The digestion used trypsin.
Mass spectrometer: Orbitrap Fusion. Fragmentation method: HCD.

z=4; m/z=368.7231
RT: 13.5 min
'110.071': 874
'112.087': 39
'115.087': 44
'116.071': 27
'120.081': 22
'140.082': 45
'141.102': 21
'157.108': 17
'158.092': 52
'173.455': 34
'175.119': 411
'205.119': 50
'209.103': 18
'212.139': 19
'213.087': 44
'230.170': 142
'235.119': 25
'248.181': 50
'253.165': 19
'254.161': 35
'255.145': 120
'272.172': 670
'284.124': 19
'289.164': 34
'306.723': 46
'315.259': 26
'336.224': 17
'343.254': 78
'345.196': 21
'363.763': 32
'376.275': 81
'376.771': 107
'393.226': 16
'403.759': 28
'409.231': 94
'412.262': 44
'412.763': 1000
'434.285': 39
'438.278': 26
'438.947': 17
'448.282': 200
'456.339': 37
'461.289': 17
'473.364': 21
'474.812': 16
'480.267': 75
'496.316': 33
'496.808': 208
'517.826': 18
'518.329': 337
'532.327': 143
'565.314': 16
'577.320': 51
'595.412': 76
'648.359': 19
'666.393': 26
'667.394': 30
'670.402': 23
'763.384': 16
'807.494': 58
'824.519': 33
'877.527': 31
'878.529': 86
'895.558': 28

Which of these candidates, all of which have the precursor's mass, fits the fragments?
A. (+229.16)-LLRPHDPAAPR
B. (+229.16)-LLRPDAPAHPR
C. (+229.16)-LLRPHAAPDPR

B, that is, (+229.16)-LLRPDAPAHPR.

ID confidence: confident, 99%
Marked peaks:
110.071	imm H
112.087	imm R-NH3
157.108	y1-H2O
158.092	y1-NH3
175.119	y1
205.119	y3^2+
209.103	internal-AH
213.087	internal-PD
230.170	whole tag
235.119	internal-HP
254.161	y2-H2O
255.145	y2-NH3
272.172	y2
284.124	internal-PDA
289.164	y5^2+
306.723	b3^2+
315.259	a1
343.254	b1
403.759	b5-H2O^2+
409.231	y3
412.763	b5^2+
448.282	b6^2+
456.339	b2
480.267	y4
496.808	b7^2+
532.327	b8^2+
565.314	y10^2+
577.320	y5
595.412	b3-NH3
648.359	y6
763.384	y7
807.494	b5-NH3
824.519	b5
878.529	b6-NH3
895.558	b6